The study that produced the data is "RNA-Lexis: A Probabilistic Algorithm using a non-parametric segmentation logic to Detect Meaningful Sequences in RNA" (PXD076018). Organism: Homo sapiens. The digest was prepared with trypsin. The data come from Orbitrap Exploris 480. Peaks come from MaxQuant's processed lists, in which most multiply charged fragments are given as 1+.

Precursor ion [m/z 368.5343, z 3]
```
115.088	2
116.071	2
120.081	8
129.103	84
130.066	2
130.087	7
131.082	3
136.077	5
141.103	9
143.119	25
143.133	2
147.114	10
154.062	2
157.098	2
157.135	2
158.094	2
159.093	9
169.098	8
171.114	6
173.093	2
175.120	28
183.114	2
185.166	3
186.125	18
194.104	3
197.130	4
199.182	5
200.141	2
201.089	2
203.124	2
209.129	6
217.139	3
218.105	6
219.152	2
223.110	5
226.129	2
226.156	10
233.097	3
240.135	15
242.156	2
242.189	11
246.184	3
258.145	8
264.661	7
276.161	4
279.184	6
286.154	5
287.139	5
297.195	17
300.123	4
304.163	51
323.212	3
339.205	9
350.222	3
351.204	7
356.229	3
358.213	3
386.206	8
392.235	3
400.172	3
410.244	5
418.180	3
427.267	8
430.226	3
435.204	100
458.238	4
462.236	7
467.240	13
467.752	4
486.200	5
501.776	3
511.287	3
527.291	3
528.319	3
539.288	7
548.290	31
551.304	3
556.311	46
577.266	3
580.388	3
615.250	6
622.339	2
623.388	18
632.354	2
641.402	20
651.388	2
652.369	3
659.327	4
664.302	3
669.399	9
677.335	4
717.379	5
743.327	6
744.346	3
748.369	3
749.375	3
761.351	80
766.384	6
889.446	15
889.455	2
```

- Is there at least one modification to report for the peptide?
  Yes, it carries carbamidomethylation on K3.

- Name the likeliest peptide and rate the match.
  #1 GLK[+57.0215]AELMER, probability 85%

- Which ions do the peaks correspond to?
  y1+ at 175.120; y2+ at 304.163; y3+ at 435.204; y3++ at 218.105; y4+ at 548.290; y5+ at 677.335; y6+ at 748.369; y7++ at 467.240; b2+ at 171.114; b3+ at 356.229; b4+ at 427.267; b5+ at 556.311; b6+ at 669.399; y1-NH3+ at 158.094; y2-H2O+ at 286.154; y2-NH3+ at 287.139; y3-NH3+ at 418.180; y5-H2O+ at 659.327; y7-H2O++ at 458.238; b3-NH3+ at 339.205; b4-NH3+ at 410.244; b5-NH3+ at 539.288; b6-H2O+ at 651.388; b6-NH3+ at 652.369; a2+ at 143.119; a5+ at 528.319; a6+ at 641.402; int AE-CO at 173.093; int AE at 201.089; int K[+57.0215]AE at 386.206

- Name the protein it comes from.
  Heterogeneous nuclear ribonucleoprotein U (HNRNPU, Q00839), residues 29 to 37.

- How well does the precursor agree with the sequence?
  Theory gives m/z 368.5341; the error is then +0.5 ppm.

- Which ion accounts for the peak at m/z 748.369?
  The ion y6+ accounts for m/z 748.369: the last 6 residues (AELMER), charge 1+.

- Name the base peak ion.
  The peak at m/z 435.204 is assigned to y3+, which represents the last 3 residues (MER), charge 1+.